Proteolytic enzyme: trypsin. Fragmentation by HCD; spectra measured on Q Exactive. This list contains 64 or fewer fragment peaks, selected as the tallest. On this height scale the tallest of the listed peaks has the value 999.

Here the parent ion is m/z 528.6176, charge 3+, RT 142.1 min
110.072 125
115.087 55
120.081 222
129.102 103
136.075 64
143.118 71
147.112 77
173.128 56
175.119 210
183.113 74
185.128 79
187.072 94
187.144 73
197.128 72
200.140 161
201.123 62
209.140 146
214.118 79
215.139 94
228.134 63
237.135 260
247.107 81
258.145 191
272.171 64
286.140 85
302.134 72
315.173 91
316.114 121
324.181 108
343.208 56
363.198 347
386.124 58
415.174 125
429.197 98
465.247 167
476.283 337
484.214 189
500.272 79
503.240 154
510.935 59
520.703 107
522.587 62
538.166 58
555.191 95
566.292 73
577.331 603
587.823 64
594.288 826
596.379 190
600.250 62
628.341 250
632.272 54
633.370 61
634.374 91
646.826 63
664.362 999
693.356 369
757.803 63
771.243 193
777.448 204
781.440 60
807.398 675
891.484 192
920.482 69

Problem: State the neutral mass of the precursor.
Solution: The m/z less the proton mass (1.00728), all multiplied by 3, is 1582.831 Da.

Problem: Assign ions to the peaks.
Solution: y1 +R = 175.12; y3 +ST = 363.20; y4 +L = 476.28; y5 +T = 577.33; y6 +S = 664.36; y7 +L = 777.45; y8 +N = 891.48; b2 +HV = 237.14; b4 +LD = 465.25; b5 +E = 594.29; b6 +V = 693.36; b7 +N = 807.40; b8 +L = 920.48; a2 = 209.14; a5 = 566.29; int LS-CO = 173.13; int LS-H2O = 183.11; int TL-CO = 187.14; int TL-H2O = 197.13; int NL-CO = 200.14; int LS = 201.12; int VN = 214.12; int TL = 215.14; int NL = 228.13; immonium H = 110.07

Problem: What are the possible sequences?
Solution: HVLDEVNLSTLSTR
Reliability: 99%

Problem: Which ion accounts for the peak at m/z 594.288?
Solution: m/z 594.288 represents b5, namely the first 5 residues (HVLDE), charge 1+.